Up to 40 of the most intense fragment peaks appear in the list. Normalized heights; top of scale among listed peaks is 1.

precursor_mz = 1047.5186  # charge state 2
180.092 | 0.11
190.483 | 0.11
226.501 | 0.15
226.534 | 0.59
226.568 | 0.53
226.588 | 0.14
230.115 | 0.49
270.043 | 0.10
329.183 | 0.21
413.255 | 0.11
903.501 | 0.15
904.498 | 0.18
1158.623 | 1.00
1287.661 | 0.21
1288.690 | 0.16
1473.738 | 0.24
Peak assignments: b2 = 230.12; b3 = 329.18; y9 = 903.50; y12 = 1158.62; y13 = 1287.66; y14 = 1473.74
Peptide call: TQVYEWEPGTPYGAGAIVR
Chance of being right: 0.90
Mods: none; Chemical formula: C96H140N24O29; Theoretical neutral mass: 2093.0218 Da; Error: +0.4 ppm; Intensity explained: 51%; Bond coverage: 6 of 18; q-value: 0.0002; Stretches of unproven order: T1-Q2, Y4-E5, P8-T10, P11-R19

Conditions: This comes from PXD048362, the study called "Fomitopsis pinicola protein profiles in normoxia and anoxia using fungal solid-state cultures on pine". Source organism: Fomitopsis pinicola. The proteins had been digested by trypsin. The peptides were measured on Orbitrap Exploris 480.